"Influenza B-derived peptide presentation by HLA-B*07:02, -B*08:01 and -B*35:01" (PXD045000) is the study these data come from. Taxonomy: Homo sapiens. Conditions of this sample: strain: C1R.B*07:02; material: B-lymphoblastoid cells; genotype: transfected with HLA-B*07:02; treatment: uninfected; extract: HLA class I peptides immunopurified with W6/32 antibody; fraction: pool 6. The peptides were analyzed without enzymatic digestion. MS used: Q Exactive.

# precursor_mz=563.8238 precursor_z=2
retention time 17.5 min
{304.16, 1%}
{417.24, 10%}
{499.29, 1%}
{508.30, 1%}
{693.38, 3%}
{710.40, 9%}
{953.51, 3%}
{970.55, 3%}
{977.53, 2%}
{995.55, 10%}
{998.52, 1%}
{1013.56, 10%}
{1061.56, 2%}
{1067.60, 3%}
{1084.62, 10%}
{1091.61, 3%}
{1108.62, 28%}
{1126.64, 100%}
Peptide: RPRGKDERL - highly likely
Chemical formula: C46H83N19O14 | Theoretical neutral mass: 1125.6367 Da | Explained intensity: 70% | Protein match: Nucleolar protein 6 (NOL6, Q9H6R4) | Position in protein: 240-248 | Precursor neutral mass: 1125.633 Da
Annotation:
y3: 417.24
b6-17: 693.38
b6: 710.40
y8-17: 953.51
y8: 970.55
b8-18: 977.53
b8: 995.55
p: 1126.64